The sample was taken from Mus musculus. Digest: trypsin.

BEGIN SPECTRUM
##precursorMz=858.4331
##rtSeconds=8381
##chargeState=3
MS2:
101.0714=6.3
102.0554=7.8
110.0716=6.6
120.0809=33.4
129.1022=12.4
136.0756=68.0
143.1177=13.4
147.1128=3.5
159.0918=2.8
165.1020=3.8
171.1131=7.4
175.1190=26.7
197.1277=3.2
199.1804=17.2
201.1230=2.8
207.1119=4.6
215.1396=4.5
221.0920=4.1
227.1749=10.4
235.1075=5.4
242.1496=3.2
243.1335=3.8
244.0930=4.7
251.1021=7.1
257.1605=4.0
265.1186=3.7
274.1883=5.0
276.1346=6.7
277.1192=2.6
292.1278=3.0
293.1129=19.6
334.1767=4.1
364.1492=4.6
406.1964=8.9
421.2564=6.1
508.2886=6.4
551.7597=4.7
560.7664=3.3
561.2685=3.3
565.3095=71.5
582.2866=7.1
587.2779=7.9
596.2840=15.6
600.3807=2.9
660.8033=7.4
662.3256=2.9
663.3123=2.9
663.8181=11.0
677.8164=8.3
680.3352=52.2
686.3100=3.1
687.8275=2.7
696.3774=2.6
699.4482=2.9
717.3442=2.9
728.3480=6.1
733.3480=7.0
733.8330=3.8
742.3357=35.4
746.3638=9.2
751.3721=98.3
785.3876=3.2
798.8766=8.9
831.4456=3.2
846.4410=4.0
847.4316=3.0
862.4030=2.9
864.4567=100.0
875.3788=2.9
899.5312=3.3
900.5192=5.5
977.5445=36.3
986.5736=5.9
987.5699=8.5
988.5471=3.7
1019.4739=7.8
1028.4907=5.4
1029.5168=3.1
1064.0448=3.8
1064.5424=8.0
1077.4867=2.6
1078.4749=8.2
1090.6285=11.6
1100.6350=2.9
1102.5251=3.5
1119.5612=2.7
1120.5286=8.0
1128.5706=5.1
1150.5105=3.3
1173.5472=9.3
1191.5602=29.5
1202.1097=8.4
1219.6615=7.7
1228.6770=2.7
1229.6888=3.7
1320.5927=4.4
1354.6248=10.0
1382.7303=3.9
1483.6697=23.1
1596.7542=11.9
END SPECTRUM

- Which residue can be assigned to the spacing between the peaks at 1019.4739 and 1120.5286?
  The separation is 101.0547, consistent with threonine (T) at residue mass 101.0477.

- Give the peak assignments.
  175.1190 (y1), 274.1883 (y2), 421.2564 (y3), 508.2886 (y4), 565.3095 (y5), 680.3352 (y6), 751.3721 (y7), 864.4567 (y8), 977.5445 (y9), 1090.6285 (y10), 1219.6615 (y11), 1382.7303 (y12), 221.0920 (b2), 334.1767 (b3), 746.3638 (b6), 1019.4739 (b8), 1120.5286 (b9), 560.7664 (b9^2), 1191.5602 (b10), 596.2840 (b10^2), 1354.6248 (b11), 677.8164 (b11^2), 1483.6697 (b12), 742.3357 (b12^2), 1596.7542 (b13), 798.8766 (b13^2), 257.1605 (y2-NH3), 662.3256 (y6-H2O), 663.3123 (y6-NH3), 846.4410 (y8-H2O), 847.4316 (y8-NH3), 728.3480 (b6-H2O), 551.7597 (b9-H2O^2), 1173.5472 (b10-H2O), 587.2779 (b10-H2O^2), 143.1177 (internal-GL-CO), 171.1131 (internal-GL), 199.1804 (internal-LI-CO), 207.1119 (internal-AY-CO), 215.1396 (internal-EL-CO), 227.1749 (internal-LI), 235.1075 (internal-AY), 243.1335 (internal-EL), 244.0930 (internal-ADG), 265.1186 (internal-YE-CO), 276.1346 (internal-FQ), 292.1278 (internal-GSF), 293.1129 (internal-YE), 364.1492 (internal-AYE), 406.1964 (internal-YEL), 101.0714 (immonium Q), 102.0554 (immonium E), 110.0716 (immonium H), 120.0809 (immonium F), 136.0756 (immonium Y), 561.2685 (b9^2+i)

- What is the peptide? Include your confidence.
  YGLFQHIC(cam)TAYELILADGSFVR (prob. 99%)